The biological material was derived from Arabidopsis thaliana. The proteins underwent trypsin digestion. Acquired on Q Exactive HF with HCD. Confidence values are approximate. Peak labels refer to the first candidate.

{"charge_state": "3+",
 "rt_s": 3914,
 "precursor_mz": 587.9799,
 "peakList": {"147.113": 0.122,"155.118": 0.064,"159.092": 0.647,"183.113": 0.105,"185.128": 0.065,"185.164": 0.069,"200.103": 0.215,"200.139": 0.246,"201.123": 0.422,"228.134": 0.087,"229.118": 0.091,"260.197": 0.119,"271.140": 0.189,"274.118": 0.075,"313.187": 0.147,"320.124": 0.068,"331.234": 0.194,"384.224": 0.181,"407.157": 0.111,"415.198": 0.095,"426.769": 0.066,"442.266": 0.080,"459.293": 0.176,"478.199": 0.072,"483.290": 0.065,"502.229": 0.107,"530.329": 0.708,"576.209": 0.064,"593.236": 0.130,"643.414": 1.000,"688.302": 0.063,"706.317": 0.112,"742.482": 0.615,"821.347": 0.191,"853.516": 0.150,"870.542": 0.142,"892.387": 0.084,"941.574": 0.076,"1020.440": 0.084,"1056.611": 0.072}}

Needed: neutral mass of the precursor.
1760.918 Da = 3 × (m/z − 1.00728).

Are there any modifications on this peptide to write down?
Yes, it carries deamidation on N1.

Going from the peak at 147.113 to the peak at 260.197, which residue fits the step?
The spacing of 113.084 matches leucine or isoleucine (L/I), whose residue mass is 113.084.

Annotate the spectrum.
147.113  y1
260.197  y2
331.234  y3
459.293  y4
530.329  y5
643.414  y6
742.482  y7
870.542  y8
941.574  y9
1056.611  y10
229.118  b2
415.198  b3
502.229  b4
706.317  b6
821.347  b7
892.387  b8
1020.440  b9
442.266  y4-NH3
853.516  y8-NH3
688.302  b6-H2O
201.123  a2
185.128  int IA
200.103  int AQ
200.139  int QV-CO
228.134  int QV
271.140  int AQA
274.118  int WS
313.187  int IAQ
320.124  int GFD
384.224  int IAQA
407.157  int SGFD
159.092  imm(W)

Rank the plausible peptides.
N[+0.9840]LWSGFDAQVIAQALK (0.98)

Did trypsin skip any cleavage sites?
None were missed.